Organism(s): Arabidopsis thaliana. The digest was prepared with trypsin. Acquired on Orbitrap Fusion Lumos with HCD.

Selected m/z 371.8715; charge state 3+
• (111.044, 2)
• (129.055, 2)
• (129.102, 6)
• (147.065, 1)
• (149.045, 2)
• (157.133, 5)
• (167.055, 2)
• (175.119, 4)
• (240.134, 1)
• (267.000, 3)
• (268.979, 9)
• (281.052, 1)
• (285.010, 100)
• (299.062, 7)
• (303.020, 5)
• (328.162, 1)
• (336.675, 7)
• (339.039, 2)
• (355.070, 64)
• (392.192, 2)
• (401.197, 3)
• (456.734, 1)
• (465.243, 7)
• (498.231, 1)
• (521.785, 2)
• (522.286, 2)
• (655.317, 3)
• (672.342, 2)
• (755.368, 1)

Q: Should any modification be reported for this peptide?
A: No, there is none to report.

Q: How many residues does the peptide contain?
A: It has 9 residues.

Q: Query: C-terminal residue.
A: The residue is arginine (R).

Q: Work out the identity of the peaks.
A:
175.119  y1 +R
672.342  y5
336.675  y5²⁺
401.197  y6²⁺ +E
465.243  y7²⁺ +K
521.785  y8²⁺ +L
655.317  y5-NH3
328.162  y5-NH3²⁺
392.192  y6-H2O²⁺
456.734  y7-NH3²⁺
157.133  a2
522.286  y8²⁺ isotope

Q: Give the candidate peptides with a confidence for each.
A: {"ALKEPERDR": 0.99}

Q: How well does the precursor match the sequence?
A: m/z (calc) = 371.8719; error = -1.0 ppm.

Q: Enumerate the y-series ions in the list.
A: y1, y5, y6, y7 and y8.

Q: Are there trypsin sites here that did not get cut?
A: Missed after K3 and R7; count 2.